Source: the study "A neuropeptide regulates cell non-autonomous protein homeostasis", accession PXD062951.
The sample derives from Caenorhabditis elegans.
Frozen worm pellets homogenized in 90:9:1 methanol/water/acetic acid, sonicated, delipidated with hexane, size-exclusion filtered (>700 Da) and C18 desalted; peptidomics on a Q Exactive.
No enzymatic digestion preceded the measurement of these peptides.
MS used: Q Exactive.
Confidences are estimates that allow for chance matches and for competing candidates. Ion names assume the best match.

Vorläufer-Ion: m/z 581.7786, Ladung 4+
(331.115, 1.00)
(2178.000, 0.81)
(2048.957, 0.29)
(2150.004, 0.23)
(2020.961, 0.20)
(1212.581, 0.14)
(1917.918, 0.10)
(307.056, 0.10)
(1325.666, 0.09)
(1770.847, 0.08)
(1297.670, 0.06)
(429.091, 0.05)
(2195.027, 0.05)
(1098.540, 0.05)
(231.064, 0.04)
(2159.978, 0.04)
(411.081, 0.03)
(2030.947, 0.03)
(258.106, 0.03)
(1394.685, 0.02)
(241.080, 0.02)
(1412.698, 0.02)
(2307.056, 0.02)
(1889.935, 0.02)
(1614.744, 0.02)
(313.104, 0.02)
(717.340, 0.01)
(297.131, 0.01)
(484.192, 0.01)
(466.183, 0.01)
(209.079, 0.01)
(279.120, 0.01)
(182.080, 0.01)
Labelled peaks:
1098.540: b8
1212.581: b10 +GG
1325.666: b11 +L
1412.698: b12 +S
1614.744: b14 +SD
1770.847: b15 +R
1917.918: b16 +F
2048.957: b17 +M
2178.000: b18 +E
258.106: y2-H2O
1394.685: b12-H2O
2030.947: b17-H2O
2159.978: b18-H2O
1297.670: a11
1889.935: a16
2020.961: a17
2150.004: a18
Candidates, best first:
  RVFYNRFDGGLSSDRFMEQ | 99%
Modifications: none
Molecular formula: C102H150N30O31S
Calculated mass: 2323.0804 Da
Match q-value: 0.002
Source protein: CalciTonin/Diuretic Hormone 31 (ctdh-1, Q23455)